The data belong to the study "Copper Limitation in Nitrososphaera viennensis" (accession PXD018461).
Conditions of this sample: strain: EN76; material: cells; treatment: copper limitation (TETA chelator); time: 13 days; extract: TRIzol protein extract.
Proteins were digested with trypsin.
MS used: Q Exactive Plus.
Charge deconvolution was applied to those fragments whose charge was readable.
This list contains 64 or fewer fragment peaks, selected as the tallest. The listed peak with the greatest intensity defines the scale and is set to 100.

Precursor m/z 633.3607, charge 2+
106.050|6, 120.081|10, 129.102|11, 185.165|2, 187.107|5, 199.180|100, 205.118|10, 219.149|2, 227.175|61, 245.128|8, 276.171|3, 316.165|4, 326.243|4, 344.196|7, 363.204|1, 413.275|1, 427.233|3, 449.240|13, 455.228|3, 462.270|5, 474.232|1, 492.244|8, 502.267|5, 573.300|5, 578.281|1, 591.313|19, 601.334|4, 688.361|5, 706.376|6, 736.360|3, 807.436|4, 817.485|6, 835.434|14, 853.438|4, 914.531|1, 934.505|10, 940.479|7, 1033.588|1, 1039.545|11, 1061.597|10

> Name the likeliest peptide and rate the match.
{"LIVSFKEPFVS": "99%"}

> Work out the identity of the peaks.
{"106.050": "y1", "205.118": "y2", "449.240": "y4", "578.281": "y5", "706.376": "y6", "853.438": "y7", "427.233": "y7^2", "940.479": "y8", "1039.545": "y9", "227.175": "b2", "326.243": "b3", "413.275": "b4", "817.485": "b7", "914.531": "b8", "1061.597": "b9", "187.107": "y2-H2O", "688.361": "y6-H2O", "835.434": "y7-H2O", "199.180": "a2", "245.128": "int. PF", "276.171": "int. FK", "344.196": "int. PFV", "363.204": "int. SFK", "462.270": "int. VSFK", "492.244": "int. SFKE", "502.267": "int. FKEP", "120.081": "immonium F"}

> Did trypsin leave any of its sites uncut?
1 missed, following K6.

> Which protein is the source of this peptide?
Sulfate adenylyltransferase (sat, A0A060HJQ1), residues 363 to 373.